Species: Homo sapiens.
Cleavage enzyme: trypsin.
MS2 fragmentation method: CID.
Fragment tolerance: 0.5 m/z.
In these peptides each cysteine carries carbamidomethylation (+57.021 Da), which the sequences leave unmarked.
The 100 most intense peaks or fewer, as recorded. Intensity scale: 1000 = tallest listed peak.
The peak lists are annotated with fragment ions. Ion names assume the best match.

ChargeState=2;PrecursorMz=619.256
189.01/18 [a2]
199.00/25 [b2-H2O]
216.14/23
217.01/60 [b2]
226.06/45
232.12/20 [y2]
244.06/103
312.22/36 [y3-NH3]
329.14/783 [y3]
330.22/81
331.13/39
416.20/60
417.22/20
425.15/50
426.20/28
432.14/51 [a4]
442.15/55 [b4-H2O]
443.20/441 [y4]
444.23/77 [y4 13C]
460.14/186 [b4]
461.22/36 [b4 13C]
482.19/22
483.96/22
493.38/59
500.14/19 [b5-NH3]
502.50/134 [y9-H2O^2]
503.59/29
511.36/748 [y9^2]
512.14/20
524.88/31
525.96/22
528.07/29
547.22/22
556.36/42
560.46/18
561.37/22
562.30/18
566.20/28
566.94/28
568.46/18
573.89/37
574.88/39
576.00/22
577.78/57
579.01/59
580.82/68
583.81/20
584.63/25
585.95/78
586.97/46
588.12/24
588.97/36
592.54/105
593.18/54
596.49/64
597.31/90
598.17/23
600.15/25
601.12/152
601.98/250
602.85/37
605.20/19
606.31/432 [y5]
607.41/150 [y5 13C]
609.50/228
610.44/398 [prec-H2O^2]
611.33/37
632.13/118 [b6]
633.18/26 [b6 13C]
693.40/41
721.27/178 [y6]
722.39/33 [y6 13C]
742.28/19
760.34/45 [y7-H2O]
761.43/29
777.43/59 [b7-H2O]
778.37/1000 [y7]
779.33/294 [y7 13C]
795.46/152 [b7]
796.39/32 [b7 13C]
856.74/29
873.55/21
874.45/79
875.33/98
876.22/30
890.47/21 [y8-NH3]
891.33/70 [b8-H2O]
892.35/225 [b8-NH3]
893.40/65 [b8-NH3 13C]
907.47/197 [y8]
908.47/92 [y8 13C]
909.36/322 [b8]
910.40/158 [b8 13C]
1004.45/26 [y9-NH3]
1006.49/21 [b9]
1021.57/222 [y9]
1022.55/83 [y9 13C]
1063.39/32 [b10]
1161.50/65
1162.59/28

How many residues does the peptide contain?
11 residues in total.

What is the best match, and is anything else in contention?
SENEGDYNPGR
Conf.: 99%